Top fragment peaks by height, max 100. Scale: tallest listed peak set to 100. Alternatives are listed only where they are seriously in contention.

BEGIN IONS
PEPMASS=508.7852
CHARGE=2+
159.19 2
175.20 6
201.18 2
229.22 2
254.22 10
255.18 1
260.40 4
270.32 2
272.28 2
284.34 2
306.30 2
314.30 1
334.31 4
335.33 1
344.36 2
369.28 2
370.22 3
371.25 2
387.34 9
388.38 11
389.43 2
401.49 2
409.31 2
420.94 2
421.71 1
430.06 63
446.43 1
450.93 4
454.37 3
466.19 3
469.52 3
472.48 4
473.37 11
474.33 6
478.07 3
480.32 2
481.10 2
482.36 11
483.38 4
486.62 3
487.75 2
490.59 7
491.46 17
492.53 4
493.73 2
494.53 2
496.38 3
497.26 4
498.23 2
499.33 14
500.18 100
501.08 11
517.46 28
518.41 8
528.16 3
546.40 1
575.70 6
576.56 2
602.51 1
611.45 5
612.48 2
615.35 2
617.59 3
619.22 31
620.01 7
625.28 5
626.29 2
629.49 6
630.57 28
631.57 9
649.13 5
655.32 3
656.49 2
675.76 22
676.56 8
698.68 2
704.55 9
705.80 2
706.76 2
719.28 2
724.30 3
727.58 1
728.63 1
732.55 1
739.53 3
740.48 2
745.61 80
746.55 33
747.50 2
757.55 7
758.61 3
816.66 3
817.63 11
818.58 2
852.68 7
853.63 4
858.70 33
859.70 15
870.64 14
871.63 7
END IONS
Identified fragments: 260.40 [y2] | 388.38 [y3] | 517.46 [y4] | 630.57 [y5] | 745.61 [y6] | 858.70 [y7] | 430.06 [y7++] | 387.34 [b4] | 629.49 [b6] | 757.55 [b7] | 870.64 [b8] | 254.22 [b3-H2O] | 369.28 [b4-H2O] | 482.36 [b5-H2O] | 611.45 [b6-H2O] | 739.53 [b7-H2O] | 852.68 [b8-H2O] | 472.48 [a5] | 500.18 [parent-H2O++] | 389.43 [y3 isotope] | 483.38 [b5-H2O isotope] | 518.41 [y4 isotope] | 631.57 [y5 isotope] | 746.55 [y6 isotope] | 758.61 [b7 isotope] | 859.70 [y7 isotope] | 871.63 [b8 isotope]
Top hit: GTIDLEQLK
Confidence: moderate
Close rivals: GTLDLEQLK, very weak
Precursor neutral mass: 1015.556 Da

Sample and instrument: This sample is of Selaginella moellendorffii origin. Recorded for this sample: run type: fraction series; material: green tissue; extract: native protein extract, size exclusion chromatography; fraction: SEC fraction 26. The protein sample was treated with trypsin for digestion. Note that the instrument was Orbitrap Fusion Lumos. The fragment scans are low resolution (about ±0.5 m/z).